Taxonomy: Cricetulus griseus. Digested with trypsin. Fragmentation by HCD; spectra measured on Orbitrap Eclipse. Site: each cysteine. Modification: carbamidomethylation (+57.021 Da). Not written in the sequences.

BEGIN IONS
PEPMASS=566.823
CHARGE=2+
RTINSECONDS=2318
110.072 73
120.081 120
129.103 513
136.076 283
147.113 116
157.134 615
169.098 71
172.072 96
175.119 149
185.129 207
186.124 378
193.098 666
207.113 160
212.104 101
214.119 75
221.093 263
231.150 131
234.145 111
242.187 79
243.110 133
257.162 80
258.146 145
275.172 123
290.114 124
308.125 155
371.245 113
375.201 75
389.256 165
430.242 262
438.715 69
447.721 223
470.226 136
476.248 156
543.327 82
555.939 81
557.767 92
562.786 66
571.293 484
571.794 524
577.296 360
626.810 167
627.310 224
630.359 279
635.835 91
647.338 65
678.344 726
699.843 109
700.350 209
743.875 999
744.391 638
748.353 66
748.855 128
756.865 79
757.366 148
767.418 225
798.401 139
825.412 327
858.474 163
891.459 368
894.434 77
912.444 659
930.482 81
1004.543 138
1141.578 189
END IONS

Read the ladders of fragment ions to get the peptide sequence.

Neutral mass 1131.631 Da (precursor m/z 566.823, 2+).

y ladder, starting at 19.018 for water plus a proton, read from the C-terminus:
y1 147.113: +128.095 = K
y2 275.172: +128.059 = Q
y 647.338: +372.166 = possibly W + W
y 744.391: +97.053 = P
y 891.459: +147.068 = F
y 1004.543: +113.084 = L/I
Step from the last y ion to MH+: 128.10 = K

b ions in order from the N-terminus, measured from a proton (1.007):
b2 242.187: +241.180 = a mass that would fit K + L/I
b3 389.256: +147.069 = F
b5 543.327: +154.071 = a mass that would fit G + P
b6 630.359: +87.032 = S
b8 858.474: +228.115 = a mass that would fit D + L/I, or E + V
Gap from the last b ion to MH+ - H2O: 256.15 = a mass that would fit K + Q

b 543.327 plus y 647.338 differs from the neutral mass plus two protons by 57.02 = G

Putting the steps together: KLFPGS[gap 228.115]QK. This is not a full sequence. L is written for L/I.

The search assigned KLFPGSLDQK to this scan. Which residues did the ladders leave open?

LD weighs 228.111, for the gap of 228.115.
Total: 1131.629 Da calculated, 1131.631 Da from the precursor.

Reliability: 99%
Assigned peaks: 744.391 [y7], 129.103 [y1-H2O], 891.459 [y8], 630.359 [b6], 389.256 [b3], 858.474 [b8], 258.146 [y2-NH3], 1004.543 [y9], 275.172 [y2], 120.081 [immonium F], 147.113 [y1], 371.245 [b3-H2O], 543.327 [b5], 257.162 [y2-H2O], 242.187 [b2], 647.338 [y6]